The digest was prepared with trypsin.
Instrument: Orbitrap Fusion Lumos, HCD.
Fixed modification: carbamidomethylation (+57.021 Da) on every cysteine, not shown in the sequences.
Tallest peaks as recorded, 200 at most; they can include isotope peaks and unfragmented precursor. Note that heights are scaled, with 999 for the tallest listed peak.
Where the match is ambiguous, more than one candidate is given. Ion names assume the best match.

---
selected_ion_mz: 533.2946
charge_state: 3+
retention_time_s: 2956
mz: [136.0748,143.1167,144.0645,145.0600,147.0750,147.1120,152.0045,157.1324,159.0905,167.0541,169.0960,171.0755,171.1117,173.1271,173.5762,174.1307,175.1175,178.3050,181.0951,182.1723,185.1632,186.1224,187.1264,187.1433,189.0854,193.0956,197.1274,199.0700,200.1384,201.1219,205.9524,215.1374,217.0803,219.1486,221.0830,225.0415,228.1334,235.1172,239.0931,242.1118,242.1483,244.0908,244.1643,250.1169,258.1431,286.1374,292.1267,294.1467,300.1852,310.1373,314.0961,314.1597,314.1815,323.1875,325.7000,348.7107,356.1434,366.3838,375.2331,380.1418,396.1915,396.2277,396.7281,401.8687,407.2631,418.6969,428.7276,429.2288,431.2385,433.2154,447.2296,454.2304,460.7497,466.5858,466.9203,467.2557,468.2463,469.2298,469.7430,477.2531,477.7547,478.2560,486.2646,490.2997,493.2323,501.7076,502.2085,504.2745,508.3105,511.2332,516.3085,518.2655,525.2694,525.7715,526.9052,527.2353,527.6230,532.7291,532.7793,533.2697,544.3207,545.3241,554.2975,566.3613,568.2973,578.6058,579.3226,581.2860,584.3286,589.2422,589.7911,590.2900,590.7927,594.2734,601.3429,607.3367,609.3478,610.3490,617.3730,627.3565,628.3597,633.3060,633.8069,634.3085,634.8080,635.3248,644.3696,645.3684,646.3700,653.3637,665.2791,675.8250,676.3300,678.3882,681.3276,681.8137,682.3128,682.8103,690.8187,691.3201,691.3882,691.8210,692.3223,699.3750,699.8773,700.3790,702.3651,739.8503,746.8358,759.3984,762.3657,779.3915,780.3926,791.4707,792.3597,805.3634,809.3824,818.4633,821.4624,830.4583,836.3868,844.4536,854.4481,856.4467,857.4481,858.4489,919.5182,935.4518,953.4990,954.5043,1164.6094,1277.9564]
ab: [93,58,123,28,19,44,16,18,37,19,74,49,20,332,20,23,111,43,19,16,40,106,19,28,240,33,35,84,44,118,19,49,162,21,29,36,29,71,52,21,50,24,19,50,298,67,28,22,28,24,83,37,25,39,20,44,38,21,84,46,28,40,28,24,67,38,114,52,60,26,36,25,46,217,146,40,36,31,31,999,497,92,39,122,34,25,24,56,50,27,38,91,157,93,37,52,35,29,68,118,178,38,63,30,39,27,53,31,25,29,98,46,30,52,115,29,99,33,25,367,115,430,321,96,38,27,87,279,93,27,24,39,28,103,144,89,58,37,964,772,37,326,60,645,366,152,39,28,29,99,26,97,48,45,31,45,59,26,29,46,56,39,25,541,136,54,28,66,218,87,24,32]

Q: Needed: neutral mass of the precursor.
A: 1596.862 Da, obtained as 3 × (m/z − 1.00728).

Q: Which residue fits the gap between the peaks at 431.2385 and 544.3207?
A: The two peaks differ by 113.0822; this matches leucine or isoleucine (L/I), residue mass 113.0841.

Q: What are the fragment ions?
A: y1 175.1175, b2 235.1172, PPD internal 310.1373, b3-H2O 314.1597, b6-H2O²⁺ 314.1815, b6²⁺ 323.1875, PPVL internal 407.2631, y7²⁺ 428.7276, y7²⁺ 13C 429.2288, b4 431.2385, y8-H2O²⁺ 468.2463, y8²⁺ 477.2531, y8²⁺ 13C 477.7547, y8²⁺ 13C2 478.2560, PPVLT internal 508.3105, y4 516.3085, b5 544.3207, b5 13C 545.3241, a6 617.3730, b6-H2O 627.3565, b6-H2O 13C 628.3597, y5 644.3696, b6 645.3684, b6 13C 646.3700, y6 759.3984, b8-H2O 821.4624, y7 856.4467, y7 13C 857.4481, y7 13C2 858.4489, y8 953.4990, y8 13C 954.5043

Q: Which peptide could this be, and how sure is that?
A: HPPVLTPPDQEVIR
P(correct): 99%

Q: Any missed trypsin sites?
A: The peptide contains none.